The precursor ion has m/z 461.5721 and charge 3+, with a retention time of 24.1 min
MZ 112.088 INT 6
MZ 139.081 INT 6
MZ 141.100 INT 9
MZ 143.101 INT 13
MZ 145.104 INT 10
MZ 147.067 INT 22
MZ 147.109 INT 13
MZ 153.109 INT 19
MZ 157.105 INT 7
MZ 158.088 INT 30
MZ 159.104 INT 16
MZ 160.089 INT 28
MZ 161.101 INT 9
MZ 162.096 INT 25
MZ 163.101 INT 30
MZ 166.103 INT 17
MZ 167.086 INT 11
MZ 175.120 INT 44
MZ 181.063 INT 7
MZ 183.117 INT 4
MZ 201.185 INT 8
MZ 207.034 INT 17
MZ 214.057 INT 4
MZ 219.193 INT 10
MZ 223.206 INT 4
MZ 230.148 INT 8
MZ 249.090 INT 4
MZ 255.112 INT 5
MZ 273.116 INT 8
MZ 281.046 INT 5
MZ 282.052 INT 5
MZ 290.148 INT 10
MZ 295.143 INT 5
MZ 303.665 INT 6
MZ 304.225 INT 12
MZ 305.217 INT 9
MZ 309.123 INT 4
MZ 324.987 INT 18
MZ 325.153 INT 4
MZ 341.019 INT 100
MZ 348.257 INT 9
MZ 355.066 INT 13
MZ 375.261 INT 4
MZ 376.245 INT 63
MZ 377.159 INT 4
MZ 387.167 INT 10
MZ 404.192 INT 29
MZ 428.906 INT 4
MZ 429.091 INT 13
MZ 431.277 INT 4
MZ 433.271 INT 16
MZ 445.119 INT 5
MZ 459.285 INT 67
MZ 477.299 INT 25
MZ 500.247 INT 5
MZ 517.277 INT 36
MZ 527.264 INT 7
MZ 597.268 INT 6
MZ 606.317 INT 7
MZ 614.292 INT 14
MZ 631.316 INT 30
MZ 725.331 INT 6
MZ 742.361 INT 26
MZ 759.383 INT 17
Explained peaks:
112.09,imm. R-NH3
175.12,y1
249.09,internal-TM(+15.99)
273.12,y2-NH3
290.15,y2
348.26,a1
376.25,b1
387.17,y3-NH3
404.19,y3
459.29,b2-H2O
477.30,b2
500.25,y4-NH3
517.28,y4
606.32,b3-H2O
614.29,y5-NH3
631.32,y5
742.36,y6-NH3
759.38,y6
Possible peptides: {"(+304.21)-ATM(+15.99)QNLNDR": "99%"}
Chemical formula: C48[13C]7H95N18[15N]O20S
Precursor mass error: +1.3 ppm
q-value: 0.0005
Measured neutral mass: 1381.694 Da

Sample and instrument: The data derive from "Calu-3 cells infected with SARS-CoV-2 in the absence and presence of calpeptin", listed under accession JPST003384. Taxon: Homo sapiens. Conditions of this sample: strain: Calu-3; material: cells. The peptides come from proteins digested with trypsin. Acquisition instrument: TripleTOF 5600.